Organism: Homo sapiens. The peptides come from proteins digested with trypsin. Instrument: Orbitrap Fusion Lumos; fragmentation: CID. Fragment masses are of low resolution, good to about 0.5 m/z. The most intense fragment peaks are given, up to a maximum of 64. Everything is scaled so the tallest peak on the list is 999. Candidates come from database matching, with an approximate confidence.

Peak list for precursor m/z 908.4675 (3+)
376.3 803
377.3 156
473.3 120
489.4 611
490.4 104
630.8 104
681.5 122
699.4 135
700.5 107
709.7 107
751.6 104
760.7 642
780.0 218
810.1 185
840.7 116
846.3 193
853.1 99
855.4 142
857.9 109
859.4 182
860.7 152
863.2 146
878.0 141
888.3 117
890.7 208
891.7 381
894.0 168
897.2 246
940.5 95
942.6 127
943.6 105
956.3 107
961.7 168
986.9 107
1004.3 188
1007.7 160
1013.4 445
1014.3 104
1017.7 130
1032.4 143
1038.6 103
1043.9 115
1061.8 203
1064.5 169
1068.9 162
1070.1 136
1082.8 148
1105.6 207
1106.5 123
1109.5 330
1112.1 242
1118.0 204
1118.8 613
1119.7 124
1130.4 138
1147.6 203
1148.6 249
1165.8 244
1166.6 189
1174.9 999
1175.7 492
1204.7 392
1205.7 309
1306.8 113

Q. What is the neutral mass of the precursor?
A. That works out to 2722.381 Da: (m/z − 1.00728) × 3.

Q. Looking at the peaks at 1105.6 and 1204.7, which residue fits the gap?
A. The gap amounts to 99.1; the matching residue is valine (V) at residue mass 99.1.

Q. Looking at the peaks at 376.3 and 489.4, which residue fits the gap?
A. A difference of 113.1 is observed; it matches leucine or isoleucine (L/I), residue mass 113.1.

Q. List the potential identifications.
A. AEISNAIDQYVTGTIGEDEDLIK(tmt)
Est. probability: 99%
Lower-ranked matches: nothing close

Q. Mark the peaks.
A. 1174.9 is b22++, 376.3 is y1+, 760.7 is y12++, 489.4 is y2+, 1013.4 is y16++, 1204.7 is b11+, 891.7 is y14++, 1165.8 is b22-H2O++, 1105.6 is b10+, 1118.0 is b21++, 1147.6 is y8+, 1004.3 is b19++ or y16-H2O++, 810.1 is y13++, 961.7 is y6+, 377.3 is y1+ iso1, 699.4 is b7+, 942.6 is b9+, 1106.5 is b10+ iso1, 681.5 is b7-H2O+ or y10++, 490.4 is y2+ iso1

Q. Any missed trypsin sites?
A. Missed sites: 0.

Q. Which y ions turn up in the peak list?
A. y1, y2, y6, y8, y12, y13, y14 and y16.

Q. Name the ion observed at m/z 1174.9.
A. That peak, m/z 1174.9, is b22++: the first 22 residues (AEISNAIDQYVTGTIGEDEDLI), charge 2+.

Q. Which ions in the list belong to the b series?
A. b7, b9, b10, b11, b21 and b22.